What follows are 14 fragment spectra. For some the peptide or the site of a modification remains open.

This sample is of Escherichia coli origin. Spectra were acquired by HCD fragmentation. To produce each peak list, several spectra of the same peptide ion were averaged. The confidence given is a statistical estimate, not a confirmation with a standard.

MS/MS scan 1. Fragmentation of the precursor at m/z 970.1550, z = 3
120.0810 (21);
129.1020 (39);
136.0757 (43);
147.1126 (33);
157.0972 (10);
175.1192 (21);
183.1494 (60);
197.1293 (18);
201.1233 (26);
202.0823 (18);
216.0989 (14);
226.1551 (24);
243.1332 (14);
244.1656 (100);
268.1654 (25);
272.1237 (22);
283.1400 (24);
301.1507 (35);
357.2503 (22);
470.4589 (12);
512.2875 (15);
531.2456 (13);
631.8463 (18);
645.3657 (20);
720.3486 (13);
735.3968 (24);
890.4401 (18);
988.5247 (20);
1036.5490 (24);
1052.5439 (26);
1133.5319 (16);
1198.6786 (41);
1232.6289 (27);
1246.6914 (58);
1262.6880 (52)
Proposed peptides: {"NSVETMMLNLEGVDIPLGM[Oxidation]ISQYLPK": "85%"}
Calculated monoisotopic mass: 2907.4432 Da | Share of listed intensity explained: 66%
Fragment assignments: y1 (147.1126), y2 (244.1656), y3 (357.2503), y6 (735.3968), y9 (1052.5439), y11 (1262.6880), y11++ (631.8463), b2 (202.0823), b3 (301.1507), b5 (531.2456), b10 (1133.5319), y1-H2O (129.1020), y2-H2O (226.1551), y11-CH4SO (1198.6786), b3-H2O (283.1400), int GV (157.0972), int IS (201.1233), int SQ (216.0989), int LE (243.1332), int PLG (268.1654), int GVD (272.1237), imm Y (136.0757)

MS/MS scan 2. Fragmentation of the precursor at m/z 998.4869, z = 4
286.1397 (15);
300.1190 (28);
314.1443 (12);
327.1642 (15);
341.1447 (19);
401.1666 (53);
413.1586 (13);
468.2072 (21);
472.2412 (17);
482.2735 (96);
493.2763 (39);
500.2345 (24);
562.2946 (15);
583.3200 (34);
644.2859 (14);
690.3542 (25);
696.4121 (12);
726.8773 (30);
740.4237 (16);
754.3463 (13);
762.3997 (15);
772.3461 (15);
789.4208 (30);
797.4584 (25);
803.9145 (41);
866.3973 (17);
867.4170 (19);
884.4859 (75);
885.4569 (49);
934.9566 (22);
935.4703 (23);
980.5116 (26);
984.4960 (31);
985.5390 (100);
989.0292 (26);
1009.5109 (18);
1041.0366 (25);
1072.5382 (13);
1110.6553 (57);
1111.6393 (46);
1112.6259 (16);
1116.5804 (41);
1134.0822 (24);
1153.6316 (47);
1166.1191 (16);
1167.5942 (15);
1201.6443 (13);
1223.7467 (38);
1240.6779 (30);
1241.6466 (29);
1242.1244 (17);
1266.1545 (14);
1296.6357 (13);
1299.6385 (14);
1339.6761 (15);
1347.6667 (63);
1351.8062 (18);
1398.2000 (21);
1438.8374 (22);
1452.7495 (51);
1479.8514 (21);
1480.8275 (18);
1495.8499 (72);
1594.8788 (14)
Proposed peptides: {"N[Deamidated]HLLTNTNTWTPDSQWLVFDVRPSGASFTGETIER": "30%", "NHLLTNTN[Deamidated]TWTPDSQWLVFDVRPSGASFTGETIER": "30%", "NHLLTN[Deamidated]TNTWTPDSQWLVFDVRPSGASFTGETIER": "25%"}
Taxon: Escherichia coli
Fragment assignments for the first candidate: y11 (1167.5942), y15++ (803.9145), y17++ (934.9566), y18++ (984.4960), y19++ (1041.0366), y20++ (1134.0822), y22++ (1241.6466), y24++ (1347.6667), y25++ (1398.2000), y8-NH3 (935.4703), b5-H2O (562.2946)

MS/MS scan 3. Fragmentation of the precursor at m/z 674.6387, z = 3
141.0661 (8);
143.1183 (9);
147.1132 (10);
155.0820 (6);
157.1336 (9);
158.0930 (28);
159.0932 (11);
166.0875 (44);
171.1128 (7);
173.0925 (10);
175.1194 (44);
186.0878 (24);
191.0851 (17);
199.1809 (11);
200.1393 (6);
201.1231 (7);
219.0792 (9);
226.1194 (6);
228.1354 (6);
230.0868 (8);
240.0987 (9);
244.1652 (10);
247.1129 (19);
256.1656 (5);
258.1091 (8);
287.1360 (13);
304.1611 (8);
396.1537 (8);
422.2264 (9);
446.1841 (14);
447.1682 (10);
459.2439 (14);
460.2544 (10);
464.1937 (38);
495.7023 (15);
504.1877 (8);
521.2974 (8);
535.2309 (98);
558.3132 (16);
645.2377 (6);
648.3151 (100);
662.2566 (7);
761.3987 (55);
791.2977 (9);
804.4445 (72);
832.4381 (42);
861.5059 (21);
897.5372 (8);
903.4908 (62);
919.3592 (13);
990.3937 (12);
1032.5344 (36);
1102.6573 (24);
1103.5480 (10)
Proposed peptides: {"NATGC[Carbamidomethyl]SAEQAEAALIAC[Carbamidomethyl]ER": "99%"}
Calculated monoisotopic mass: 2020.8942 Da | Share of listed intensity explained: 54% | Taxon: Escherichia coli
Fragment assignments: y1 (175.1194), y2 (304.1611), y3 (464.1937), y4 (535.2309), y5 (648.3151), y6 (761.3987), y7 (832.4381), y10 (1103.5480), b2 (186.0878), b3 (287.1360), b5 (504.1877), b7 (662.2566), b8 (791.2977), b9 (919.3592), b10 (990.3937), y3-H2O (446.1841), y3-NH3 (447.1682), b7-NH3 (645.2377), a2 (158.0930), int AT-H2O (155.0820), int AT (173.0925), int EQ-H2O (240.0987), int AAL (256.1656), int EQ (258.1091)

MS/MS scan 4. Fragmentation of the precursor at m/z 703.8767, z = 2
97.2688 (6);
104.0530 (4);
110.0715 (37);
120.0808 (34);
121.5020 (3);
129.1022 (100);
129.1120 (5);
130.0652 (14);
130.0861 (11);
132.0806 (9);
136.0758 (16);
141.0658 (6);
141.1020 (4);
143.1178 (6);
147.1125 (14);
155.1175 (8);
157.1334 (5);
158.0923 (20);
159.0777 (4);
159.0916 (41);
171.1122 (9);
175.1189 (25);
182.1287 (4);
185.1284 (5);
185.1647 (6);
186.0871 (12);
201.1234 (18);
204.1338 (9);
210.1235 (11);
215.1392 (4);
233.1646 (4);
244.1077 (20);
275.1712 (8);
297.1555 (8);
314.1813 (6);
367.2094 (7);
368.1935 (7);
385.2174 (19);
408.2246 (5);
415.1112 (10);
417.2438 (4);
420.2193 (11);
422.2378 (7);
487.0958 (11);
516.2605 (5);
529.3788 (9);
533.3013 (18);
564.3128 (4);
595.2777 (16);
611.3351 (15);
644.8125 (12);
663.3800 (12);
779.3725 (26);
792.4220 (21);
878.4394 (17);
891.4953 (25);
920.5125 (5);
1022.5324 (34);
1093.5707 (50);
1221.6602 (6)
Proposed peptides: {"NAKAMVEVFLER": "99%"}
Calculated monoisotopic mass: 1405.7388 Da | Share of listed intensity explained: 38% | Taxon: Escherichia coli
Fragment assignments: y1 (175.1189), y3 (417.2438), y4 (564.3128), y5 (663.3800), y6 (792.4220), y7 (891.4953), y8 (1022.5324), y9 (1093.5707), y10 (1221.6602), y10++ (611.3351), b2 (186.0871), b3 (314.1813), b4 (385.2174), b5 (516.2605), b3-NH3 (297.1555), b4-H2O (367.2094), b4-NH3 (368.1935), a2 (158.0923), imm M (104.0530), imm F (120.0808), imm R (129.1120)

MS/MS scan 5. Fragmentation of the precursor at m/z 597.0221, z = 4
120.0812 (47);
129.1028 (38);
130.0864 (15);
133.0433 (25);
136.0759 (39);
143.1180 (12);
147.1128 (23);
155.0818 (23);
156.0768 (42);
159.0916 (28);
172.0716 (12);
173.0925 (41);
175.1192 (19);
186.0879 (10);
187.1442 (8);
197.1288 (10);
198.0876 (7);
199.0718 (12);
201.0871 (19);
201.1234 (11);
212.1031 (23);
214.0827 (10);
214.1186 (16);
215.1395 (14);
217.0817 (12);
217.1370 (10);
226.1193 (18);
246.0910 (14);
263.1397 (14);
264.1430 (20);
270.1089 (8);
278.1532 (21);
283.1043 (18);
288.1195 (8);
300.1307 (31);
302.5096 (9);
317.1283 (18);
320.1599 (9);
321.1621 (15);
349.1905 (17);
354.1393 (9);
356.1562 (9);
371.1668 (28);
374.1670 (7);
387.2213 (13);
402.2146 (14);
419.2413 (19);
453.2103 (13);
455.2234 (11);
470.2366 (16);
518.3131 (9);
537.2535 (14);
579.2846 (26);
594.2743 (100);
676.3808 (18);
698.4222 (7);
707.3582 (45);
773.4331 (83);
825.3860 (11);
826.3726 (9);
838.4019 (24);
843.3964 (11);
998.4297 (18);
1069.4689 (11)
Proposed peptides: {"NGQAVGTNTIGSSEAC[Carbamidomethyl]MLGGMAMK": "99%"}
Calculated monoisotopic mass: 2384.0593 Da | Share of listed intensity explained: 44%
Fragment assignments: y1 (147.1128), y2 (278.1532), y3 (349.1905), y5 (537.2535), y6 (594.2743), y7 (707.3582), y8 (838.4019), y9 (998.4297), y10 (1069.4689), b2 (172.0716), b3 (300.1307), b4 (371.1668), b5 (470.2366), b9 (843.3964), y1-H2O (129.1028), y1-NH3 (130.0864), b3-NH3 (283.1043), b4-NH3 (354.1393), b5-NH3 (453.2103), b9-H2O (825.3860), b9-NH3 (826.3726), int GGM (246.0910), int SEA-H2O (270.1089), int SEA (288.1195), int GGMA (317.1283), int GTNT (374.1670), imm C(cam) (133.0433)

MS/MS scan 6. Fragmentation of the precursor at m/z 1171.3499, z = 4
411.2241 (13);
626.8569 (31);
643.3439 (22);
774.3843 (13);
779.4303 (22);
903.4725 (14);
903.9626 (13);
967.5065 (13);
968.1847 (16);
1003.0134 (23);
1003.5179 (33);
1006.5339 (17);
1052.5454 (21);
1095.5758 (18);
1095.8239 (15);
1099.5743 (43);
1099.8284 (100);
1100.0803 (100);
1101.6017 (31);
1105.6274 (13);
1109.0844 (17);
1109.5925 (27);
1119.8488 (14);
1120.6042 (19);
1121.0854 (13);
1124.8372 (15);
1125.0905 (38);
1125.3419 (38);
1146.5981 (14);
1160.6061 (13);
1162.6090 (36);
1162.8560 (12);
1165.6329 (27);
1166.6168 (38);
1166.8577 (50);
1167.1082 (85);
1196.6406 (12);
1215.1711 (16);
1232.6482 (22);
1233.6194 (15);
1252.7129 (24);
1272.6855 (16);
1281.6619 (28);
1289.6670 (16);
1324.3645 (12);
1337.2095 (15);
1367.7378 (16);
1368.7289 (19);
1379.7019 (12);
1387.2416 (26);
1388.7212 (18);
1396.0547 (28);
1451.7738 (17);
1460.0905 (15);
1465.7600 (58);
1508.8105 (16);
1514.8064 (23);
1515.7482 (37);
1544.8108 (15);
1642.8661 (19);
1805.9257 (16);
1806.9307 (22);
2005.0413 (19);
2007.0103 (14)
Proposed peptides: {"NATPITNKFTN[Deamidated]TSGFAN[Deamidated]KTQDVLLVAQYQFDFGLRPSIAYTK": "25%", "NATPITN[Deamidated]KFTNTSGFAN[Deamidated]KTQDVLLVAQYQFDFGLRPSIAYTK": "20%", "N[Deamidated]ATPITNKFTNTSGFAN[Deamidated]KTQDVLLVAQYQFDFGLRPSIAYTK": "15%", "NATPITN[Deamidated]KFTN[Deamidated]TSGFANKTQDVLLVAQYQFDFGLRPSIAYTK": "15%"}
Fragment assignments for the first candidate: y3 (411.2241), y7 (779.4303), y10 (1105.6274), y11 (1252.7129), y11++ (626.8569), y12 (1367.7378), y13 (1514.8064), y14 (1642.8661), y15 (1805.9257), y15++ (903.4725), y16++ (967.5065), y17 (2005.0413), y17++ (1003.0134), y18++ (1052.5454), y19++ (1109.0844), y20++ (1165.6329), y21++ (1215.1711), y22++ (1272.6855), y24++ (1387.2416), y26++ (1508.8105), y31+++ (1160.6061), y33+++ (1232.6482), y34+++ (1281.6619), y35+++ (1324.3645), y37+++ (1396.0547), y39++++ (1099.8284), y40++++ (1125.0905), b23++ (1233.6194), y19-H2O++ (1100.0803), parent-H2O++++ (1166.8577), parent-NH3++++ (1167.1082), y15++ 13C (903.9626), y17++ 13C (1003.5179), y19++ 13C (1109.5925), y40++++ 13C (1125.3419), y12 13C (1368.7289), y15 13C (1806.9307)

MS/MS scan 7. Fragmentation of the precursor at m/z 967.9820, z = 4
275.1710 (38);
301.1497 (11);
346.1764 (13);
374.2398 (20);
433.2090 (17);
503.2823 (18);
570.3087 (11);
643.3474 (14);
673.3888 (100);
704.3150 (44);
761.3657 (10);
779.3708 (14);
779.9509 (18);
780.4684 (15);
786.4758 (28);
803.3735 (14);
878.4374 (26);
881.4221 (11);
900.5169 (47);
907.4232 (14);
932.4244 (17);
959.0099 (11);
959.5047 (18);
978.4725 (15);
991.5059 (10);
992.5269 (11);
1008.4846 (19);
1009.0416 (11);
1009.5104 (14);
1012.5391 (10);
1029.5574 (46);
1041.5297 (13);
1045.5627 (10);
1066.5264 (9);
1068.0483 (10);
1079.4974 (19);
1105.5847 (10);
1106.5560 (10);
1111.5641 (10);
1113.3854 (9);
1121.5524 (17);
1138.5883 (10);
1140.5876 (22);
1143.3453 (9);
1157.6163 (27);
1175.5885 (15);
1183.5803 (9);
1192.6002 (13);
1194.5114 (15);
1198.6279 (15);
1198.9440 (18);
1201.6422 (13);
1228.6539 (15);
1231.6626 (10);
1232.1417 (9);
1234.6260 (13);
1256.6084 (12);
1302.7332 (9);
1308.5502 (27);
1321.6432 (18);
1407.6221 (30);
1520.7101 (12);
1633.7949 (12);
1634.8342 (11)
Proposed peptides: {"PFTSPLC[Carbamidomethyl]EFDNVLLTPHIGGSTQEAQENIGLEVAGK": "99%"}
Calculated monoisotopic mass: 3867.8989 Da | Share of listed intensity explained: 57% | Taxon: Escherichia coli
Fragment assignments: y3 (275.1710), y4 (374.2398), y5 (503.2823), y7 (673.3888), y8 (786.4758), y9 (900.5169), y10 (1029.5574), y11 (1157.6163), y12 (1228.6539), y21++ (1068.0483), y24++ (1231.6626), b3 (346.1764), b4 (433.2090), b6 (643.3474), b7 (803.3735), b8 (932.4244), b9 (1079.4974), b10 (1194.5114), b11 (1308.5502), b12 (1407.6221), b13 (1520.7101), b14 (1633.7949), b18++ (1041.5297), b22++ (1192.6002), b23++ (1256.6084), y10-NH3 (1012.5391), y11-NH3 (1140.5876), y11-H2O++ (570.3087), b22-H2O++ (1183.5803)

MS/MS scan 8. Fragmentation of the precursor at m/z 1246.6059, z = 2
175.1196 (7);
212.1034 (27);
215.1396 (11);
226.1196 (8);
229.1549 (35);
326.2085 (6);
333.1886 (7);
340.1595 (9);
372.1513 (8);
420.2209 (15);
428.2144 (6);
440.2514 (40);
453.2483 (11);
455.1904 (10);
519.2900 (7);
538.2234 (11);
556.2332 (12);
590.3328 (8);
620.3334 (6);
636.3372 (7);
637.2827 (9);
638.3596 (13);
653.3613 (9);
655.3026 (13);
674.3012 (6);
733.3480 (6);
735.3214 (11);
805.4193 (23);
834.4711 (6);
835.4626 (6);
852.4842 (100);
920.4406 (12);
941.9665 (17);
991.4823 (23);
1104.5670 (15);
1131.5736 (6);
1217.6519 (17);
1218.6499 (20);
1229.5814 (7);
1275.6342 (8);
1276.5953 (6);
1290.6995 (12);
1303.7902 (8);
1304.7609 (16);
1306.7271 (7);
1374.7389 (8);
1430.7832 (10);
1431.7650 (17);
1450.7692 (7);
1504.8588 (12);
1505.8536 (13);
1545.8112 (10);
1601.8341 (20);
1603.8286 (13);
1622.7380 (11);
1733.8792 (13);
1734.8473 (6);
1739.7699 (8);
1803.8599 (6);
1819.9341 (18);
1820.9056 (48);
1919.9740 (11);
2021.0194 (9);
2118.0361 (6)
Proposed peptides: {"N[Deamidated]GGAATTVSMGNGGVLLADSGAAVSGTR": "75%", "NGGAATTVSMGN[Deamidated]GGVLLADSGAAVSGTR": "20%"}
Fragment assignments for the first candidate: y1 (175.1196), y3 (333.1886), y4 (420.2209), y5 (519.2900), y6 (590.3328), y9 (805.4193), y10 (920.4406), y11 (991.4823), y12 (1104.5670), y13 (1217.6519), y18 (1601.8341), b5 (372.1513), b6-H2O (455.1904), b7-H2O (556.2332), b8-H2O (655.3026), y13 13C (1218.6499)

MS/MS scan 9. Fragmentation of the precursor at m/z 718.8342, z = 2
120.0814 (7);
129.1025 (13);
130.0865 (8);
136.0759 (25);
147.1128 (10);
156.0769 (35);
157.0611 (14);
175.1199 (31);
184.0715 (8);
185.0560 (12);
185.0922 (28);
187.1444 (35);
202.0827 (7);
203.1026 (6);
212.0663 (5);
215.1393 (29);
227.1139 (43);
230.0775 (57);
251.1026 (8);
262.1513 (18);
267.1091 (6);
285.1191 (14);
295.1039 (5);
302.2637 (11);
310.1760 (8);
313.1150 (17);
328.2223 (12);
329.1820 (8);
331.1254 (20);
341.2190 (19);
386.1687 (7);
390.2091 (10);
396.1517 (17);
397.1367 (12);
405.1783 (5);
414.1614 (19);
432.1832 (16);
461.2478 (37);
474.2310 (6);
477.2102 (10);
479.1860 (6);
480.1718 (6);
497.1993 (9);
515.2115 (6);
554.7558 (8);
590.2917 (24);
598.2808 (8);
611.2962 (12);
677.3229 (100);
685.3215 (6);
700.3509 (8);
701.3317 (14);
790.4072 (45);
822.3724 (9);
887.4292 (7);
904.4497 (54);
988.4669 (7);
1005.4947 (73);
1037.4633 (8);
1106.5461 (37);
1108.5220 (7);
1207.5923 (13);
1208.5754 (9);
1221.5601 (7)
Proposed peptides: {"N[Deamidated]NTTTNLSEAQSR": "60%", "NN[Deamidated]TTTNLSEAQSR": "35%"}
Taxon: Escherichia coli
Fragment assignments for the first candidate: y1 (175.1199), y2 (262.1513), y3 (390.2091), y4 (461.2478), y5 (590.2917), y6 (677.3229), y7 (790.4072), y8 (904.4497), y9 (1005.4947), y10 (1106.5461), y11 (1207.5923), b2 (230.0775), b3 (331.1254), y8-NH3 (887.4292), y9-NH3 (988.4669), b2-H2O (212.0663), b3-H2O (313.1150), b4-H2O (414.1614), b5-H2O (515.2115), a2 (202.0827), int TT-H2O (185.0922), int TT (203.1026), int TNL (329.1820), y11 13C (1208.5754)

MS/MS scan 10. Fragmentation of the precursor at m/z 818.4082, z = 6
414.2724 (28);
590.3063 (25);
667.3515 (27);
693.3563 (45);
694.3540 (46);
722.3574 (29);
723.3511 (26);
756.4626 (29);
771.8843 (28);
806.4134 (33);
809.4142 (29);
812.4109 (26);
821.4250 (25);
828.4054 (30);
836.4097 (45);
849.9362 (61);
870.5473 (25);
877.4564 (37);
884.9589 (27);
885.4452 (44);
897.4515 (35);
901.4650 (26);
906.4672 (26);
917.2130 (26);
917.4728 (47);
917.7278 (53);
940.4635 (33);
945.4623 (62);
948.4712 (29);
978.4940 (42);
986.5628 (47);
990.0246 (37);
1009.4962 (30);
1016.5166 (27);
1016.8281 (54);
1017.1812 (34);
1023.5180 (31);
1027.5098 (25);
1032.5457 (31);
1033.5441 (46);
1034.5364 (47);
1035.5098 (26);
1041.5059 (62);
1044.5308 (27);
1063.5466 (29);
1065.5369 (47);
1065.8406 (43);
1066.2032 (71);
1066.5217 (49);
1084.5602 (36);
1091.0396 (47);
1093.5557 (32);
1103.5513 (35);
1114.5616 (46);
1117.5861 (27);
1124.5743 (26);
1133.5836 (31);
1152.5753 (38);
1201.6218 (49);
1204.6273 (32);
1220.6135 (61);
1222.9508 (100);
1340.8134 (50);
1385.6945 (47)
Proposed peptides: {"NVAQEYLN[Deamidated]GHIPGAVFFDIEALSDHTSPLPHM[Oxidation]LPRPETFAVAMR": "75%", "N[Deamidated]VAQEYLNGHIPGAVFFDIEALSDHTSPLPHM[Oxidation]LPRPETFAVAMR": "10%"}
Taxon: Escherichia coli
Fragment assignments for the first candidate: y6 (694.3540), y14++ (836.4097), y15++ (884.9589), y15+++ (590.3063), y17++ (990.0246), y18++ (1033.5441), y20++ (1152.5753), y24+++ (897.4515), y25+++ (940.4635), y27+++ (1016.5166), y28+++ (1065.5369), y29+++ (1114.5616), b31+++ (1124.5743), y8-H2O (906.4672), y21-NH3++ (1201.6218), b18-H2O++ (978.4940), b19-NH3++ (1035.5098)

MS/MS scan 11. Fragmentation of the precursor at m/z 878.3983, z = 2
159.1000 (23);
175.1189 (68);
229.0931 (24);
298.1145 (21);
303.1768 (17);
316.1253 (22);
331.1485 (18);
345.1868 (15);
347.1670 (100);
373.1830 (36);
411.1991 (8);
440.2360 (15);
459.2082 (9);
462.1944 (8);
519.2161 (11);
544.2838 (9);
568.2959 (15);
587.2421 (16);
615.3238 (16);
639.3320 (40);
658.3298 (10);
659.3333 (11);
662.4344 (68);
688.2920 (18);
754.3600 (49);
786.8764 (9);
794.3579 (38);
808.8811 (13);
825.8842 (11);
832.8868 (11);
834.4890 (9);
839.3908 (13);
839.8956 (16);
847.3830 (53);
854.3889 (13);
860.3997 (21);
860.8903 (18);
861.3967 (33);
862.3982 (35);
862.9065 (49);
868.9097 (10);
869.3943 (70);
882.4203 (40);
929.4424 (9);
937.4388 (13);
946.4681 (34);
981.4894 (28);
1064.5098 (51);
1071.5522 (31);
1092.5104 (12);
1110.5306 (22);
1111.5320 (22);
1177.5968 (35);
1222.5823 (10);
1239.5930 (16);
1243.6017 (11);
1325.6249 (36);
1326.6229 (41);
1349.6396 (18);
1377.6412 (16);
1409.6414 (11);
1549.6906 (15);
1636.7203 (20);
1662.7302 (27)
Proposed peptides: {"N[Deamidated]N[Deamidated]SLSQEVQN[Deamidated]AQHQR": "95%"}
Calculated monoisotopic mass: 1754.7820 Da | Share of listed intensity explained: 30% | Taxon: Escherichia coli
Fragment assignments: y1 (175.1189), y2 (303.1768), y3 (440.2360), y4 (568.2959), y5 (639.3320), y6 (754.3600), y7 (882.4203), y8 (981.4894), y9 (1110.5306), y11 (1325.6249), y9-H2O (1092.5104), parent-H2O++ (869.3943), y9 13C (1111.5320), y11 13C (1326.6229)

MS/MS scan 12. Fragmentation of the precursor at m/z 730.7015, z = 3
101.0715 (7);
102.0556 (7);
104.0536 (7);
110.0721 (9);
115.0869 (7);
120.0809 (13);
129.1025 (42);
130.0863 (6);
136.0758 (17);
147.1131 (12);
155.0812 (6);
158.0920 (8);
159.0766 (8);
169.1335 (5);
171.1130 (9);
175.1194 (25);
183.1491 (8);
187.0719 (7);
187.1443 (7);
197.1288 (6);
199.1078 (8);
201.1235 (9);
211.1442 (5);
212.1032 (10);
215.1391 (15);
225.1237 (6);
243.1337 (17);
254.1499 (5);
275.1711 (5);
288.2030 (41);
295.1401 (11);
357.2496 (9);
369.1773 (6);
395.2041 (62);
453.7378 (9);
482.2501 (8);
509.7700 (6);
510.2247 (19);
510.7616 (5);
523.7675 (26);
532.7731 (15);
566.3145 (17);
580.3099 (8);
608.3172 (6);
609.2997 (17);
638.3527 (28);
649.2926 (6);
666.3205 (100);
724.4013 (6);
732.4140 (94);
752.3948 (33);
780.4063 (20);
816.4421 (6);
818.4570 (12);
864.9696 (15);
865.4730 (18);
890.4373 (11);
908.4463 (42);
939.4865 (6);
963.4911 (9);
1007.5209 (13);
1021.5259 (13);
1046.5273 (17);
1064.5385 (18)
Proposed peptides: {"MTN[Deamidated]NPPSAQIKPGEYGFPLK": "50%", "MTNN[Deamidated]PPSAQIKPGEYGFPLK": "35%"}
Taxon: Escherichia coli
Fragment assignments for the first candidate: y1 (147.1131), y3 (357.2496), y6 (724.4013), y9 (1007.5209), y15++ (816.4421), y16++ (864.9696), y1-H2O (129.1025), y1-NH3 (130.0863), imm Q (101.0715), imm E (102.0556), imm M (104.0536), imm F (120.0809), imm Y (136.0758), y16++ 13C (865.4730)

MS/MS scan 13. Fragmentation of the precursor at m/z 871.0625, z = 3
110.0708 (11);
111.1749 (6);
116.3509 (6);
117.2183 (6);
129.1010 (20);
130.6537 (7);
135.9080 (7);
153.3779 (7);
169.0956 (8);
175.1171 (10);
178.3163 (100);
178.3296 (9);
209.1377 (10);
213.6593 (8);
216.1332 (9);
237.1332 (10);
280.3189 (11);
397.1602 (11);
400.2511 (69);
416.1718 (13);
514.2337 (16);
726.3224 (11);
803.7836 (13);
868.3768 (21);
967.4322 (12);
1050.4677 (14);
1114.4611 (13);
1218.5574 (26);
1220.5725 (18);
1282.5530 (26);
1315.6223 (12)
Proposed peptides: {"NYHVAESTPDSKPAM[Oxidation]VAEDYTNR": "90%"}
Calculated monoisotopic mass: 2610.1656 Da | Share of listed intensity explained: 31% | Taxon: Escherichia coli
Fragment assignments: y1 (175.1171), y7 (868.3768), y8 (967.4322), y11 (1282.5530), b4 (514.2337), b10 (1114.4611), y9-CH4SO (1050.4677), y11-CH4SO (1218.5574), b3-H2O (397.1602), imm H (110.0708)

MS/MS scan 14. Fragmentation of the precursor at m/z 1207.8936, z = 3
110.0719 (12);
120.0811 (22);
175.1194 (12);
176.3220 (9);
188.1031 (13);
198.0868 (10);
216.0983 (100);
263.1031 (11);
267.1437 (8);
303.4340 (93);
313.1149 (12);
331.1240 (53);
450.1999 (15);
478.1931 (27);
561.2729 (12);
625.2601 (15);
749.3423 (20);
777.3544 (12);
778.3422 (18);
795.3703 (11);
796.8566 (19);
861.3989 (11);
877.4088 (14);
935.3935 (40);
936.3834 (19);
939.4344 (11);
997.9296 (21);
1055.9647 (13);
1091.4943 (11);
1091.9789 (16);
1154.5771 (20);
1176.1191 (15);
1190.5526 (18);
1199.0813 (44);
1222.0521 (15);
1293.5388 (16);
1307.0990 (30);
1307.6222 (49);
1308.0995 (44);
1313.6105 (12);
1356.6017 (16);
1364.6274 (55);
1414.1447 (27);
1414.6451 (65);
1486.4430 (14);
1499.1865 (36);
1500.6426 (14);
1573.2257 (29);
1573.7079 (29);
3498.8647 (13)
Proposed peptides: {"NTDFFGLVDGLNFAVQYQGKNGSVDGEGMTNNGR": "90%"}
Calculated monoisotopic mass: 3620.6590 Da | Share of listed intensity explained: 71%
Fragment assignments: y1 (175.1194), y5 (561.2729), y7 (749.3423), y9 (935.3935), y13 (1293.5388), y16++ (796.8566), y20++ (1055.9647), y21++ (1091.4943), y23++ (1222.0521), y25++ (1307.0990), y26++ (1364.6274), y27++ (1414.1447), y29++ (1499.1865), b2 (216.0983), b3 (331.1240), b4 (478.1931), b5 (625.2601), b7 (795.3703), y19-NH3++ (997.9296), b2-H2O (198.0868), b3-H2O (313.1149), b7-H2O (777.3544), b7-NH3 (778.3422), b8-NH3 (877.4088), b30-NH3++ (1573.2257), a2 (188.1031), a4 (450.1999), int DF (263.1031), imm F (120.0811), y9 13C (936.3834), y21++ 13C (1091.9789), y25++ 13C (1307.6222), y27++ 13C (1414.6451), b30-NH3++ 13C (1573.7079)